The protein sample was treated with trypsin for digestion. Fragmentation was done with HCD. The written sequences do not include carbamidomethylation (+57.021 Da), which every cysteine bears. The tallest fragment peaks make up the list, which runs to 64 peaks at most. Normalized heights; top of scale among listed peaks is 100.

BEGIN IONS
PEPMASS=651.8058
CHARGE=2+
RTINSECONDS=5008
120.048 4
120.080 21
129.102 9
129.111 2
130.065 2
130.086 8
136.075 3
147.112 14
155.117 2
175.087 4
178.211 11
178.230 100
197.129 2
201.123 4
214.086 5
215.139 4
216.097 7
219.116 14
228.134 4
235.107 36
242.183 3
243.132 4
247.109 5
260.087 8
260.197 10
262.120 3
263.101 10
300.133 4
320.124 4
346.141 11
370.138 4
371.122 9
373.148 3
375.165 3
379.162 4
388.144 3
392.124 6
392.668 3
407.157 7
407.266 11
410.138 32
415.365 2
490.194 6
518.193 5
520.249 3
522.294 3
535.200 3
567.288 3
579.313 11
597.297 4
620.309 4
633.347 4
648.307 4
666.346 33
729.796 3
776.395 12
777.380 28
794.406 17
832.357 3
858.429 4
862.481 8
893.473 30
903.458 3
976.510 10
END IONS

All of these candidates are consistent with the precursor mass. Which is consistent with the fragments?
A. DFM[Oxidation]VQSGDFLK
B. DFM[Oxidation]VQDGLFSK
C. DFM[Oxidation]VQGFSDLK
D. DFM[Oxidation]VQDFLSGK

DFM[Oxidation]VQSGDFLK, option A.

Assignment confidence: 99%
Annotation: 235.11 a2, 666.35 y6, 410.14 b3, 893.47 y8, 777.38 y7-17, 120.08 F immonium, 794.41 y7, 147.11 y1, 219.12 int M[Oxidation]V-28, 776.40 y7-18, 346.14 b3-64, 579.31 y5, 407.27 y3, 263.10 b2, 976.51 y9-64, 260.20 y2, 129.10 y1-18, 130.09 y1-17, 260.09 int SGD, 216.10 int QS, 407.16 int SGDF, 392.12 b3-18, 247.11 int M[Oxidation]V, 320.12 int GDF, 228.13 int VQ, 522.29 y4, 388.14 int QSGD